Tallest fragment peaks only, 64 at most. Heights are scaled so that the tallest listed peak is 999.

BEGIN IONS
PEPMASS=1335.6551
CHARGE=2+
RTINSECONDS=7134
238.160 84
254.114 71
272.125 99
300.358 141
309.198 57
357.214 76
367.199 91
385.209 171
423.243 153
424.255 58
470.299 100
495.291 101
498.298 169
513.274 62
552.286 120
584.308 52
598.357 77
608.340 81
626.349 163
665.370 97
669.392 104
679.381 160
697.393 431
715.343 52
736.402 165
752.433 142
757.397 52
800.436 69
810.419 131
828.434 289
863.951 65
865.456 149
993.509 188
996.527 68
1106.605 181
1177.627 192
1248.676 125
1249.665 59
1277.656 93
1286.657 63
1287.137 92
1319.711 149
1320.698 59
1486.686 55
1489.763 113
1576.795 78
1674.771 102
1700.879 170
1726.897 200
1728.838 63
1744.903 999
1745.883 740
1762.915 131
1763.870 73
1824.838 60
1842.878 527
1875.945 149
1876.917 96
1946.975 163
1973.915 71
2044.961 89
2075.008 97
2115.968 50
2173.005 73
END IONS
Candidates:
* PSSLLGAAMPASTS[Phospho]AAALQEALENAGR[Label:13C(6)]: favoured, 80%
* PSSLLGAAMPAST[Phospho]SAAALQEALENAGR[Label:13C(6)]: outside chance, 10%
* PSSLLGAAMPAS[Phospho]TSAAALQEALENAGR[Label:13C(6)]: outside chance, 10%
The fragments leave the site open.
Protein match: Nuclear pore complex protein Nup155 (NUP155, O75694) | Position in protein: 2-28 | Observed mass: 2669.296 Da
Marked peaks for the first candidate: y2 = 238.160, b3-H2O = 254.114, b3 = 272.125, y3 = 309.198, a4 = 357.214, b4-H2O = 367.199, b4 = 385.209, y4 = 423.243, a5 = 470.299, b5 = 498.298, y5 = 552.286, a7 = 598.357, b7-H2O = 608.340, b7 = 626.349, y6 = 665.370, a8 = 669.392, b8-H2O = 679.381, b8 = 697.393, y7 = 736.402, a9 = 800.436, b9-H2O = 810.419, b9 = 828.434, y8 = 865.456, y9 = 993.509, b11 = 996.527, y10 = 1106.605, y11 = 1177.627, y12 = 1248.676, p-H3PO4++ = 1286.657, y26++ = 1287.137, y13 = 1319.711, y14 = 1486.686, y15-H3PO4 = 1489.763, y16-H3PO4 = 1576.795, y16 = 1674.771, y18-H3PO4 = 1744.903, y18-H2O = 1824.838, y18 = 1842.878, y19-H3PO4 = 1875.945, y20-H3PO4 = 1946.975, y19 = 1973.915, y20 = 2044.961, y22-H3PO4 = 2075.008, y21 = 2115.968, y22 = 2173.005

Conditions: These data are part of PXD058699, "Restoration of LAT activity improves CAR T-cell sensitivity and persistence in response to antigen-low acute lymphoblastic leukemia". The analysed material came from Homo sapiens. Sample conditions: strain: Jurkat (CD22BBz CAR clone) co-incubated with NALM6; material: cells; time: 15 min co-incubation; extract: phosphopeptides (TiO2 and Fe-NTA enrichment); fraction: high pH fraction 11. Protein cleavage by trypsin. Instrument used: Q Exactive HF-X. Fragmentation used: HCD.